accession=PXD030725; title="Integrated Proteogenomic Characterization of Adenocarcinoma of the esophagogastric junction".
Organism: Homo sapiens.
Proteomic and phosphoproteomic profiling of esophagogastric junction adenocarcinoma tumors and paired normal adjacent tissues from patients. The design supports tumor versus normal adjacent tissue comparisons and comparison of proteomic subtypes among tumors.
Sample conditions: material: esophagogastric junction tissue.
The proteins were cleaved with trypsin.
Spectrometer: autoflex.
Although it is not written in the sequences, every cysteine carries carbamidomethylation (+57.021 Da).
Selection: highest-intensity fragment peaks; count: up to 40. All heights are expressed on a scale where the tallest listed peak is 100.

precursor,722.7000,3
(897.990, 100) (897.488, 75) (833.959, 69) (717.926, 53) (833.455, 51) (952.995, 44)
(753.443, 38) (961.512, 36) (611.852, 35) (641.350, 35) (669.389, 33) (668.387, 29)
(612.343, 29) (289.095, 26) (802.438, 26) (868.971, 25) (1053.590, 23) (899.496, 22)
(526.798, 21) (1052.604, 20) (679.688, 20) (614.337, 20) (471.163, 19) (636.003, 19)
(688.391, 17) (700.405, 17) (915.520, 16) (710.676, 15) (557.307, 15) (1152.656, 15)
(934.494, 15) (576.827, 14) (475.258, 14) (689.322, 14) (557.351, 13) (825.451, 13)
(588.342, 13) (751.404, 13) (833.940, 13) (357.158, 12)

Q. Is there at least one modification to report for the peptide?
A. No reportable modification.

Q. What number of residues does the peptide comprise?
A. Residue count: 20.

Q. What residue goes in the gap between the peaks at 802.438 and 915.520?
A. The spacing of 113.082 matches leucine or isoleucine (L/I), whose residue mass is 113.084.

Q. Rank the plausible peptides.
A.
1. DEQGACAVLAVHLNTLLGER | 0.99

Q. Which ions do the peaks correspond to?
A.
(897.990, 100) [y(17)++ isotope] (897.488, 75) [y(17)++] (833.959, 69) [y(15)++ isotope] (717.926, 53) [y(13)++] (833.455, 51) [y(15)++] (952.995, 44) [y(18)-NH3++]
(753.443, 38) [y(14)++] (961.512, 36) [y(18)++] (611.852, 35) [y(11)++] (641.350, 35) [none] (669.389, 33) [none] (668.387, 29) [y(12)++]
(612.343, 29) [none] (289.095, 26) [int GAC] (802.438, 26) [y(7)] (868.971, 25) [y(16)++] (1053.590, 23) [none] (899.496, 22) [none]
(526.798, 21) [y(9)++] (1052.604, 20) [none] (679.688, 20) [none] (614.337, 20) [none] (471.163, 19) [none] (636.003, 19) [none]
(688.391, 17) [y(6)] (700.405, 17) [none] (915.520, 16) [y(8)] (710.676, 15) [none] (557.307, 15) [none] (1152.656, 15) [none]
(934.494, 15) [none] (576.827, 14) [none] (475.258, 14) [none] (689.322, 14) [none] (557.351, 13) [none] (825.451, 13) [none]
(588.342, 13) [none] (751.404, 13) [none] (833.940, 13) [none] (357.158, 12) [none]

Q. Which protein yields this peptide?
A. Macrophage-capping protein (CAPG, P40121), residues 72 to 91.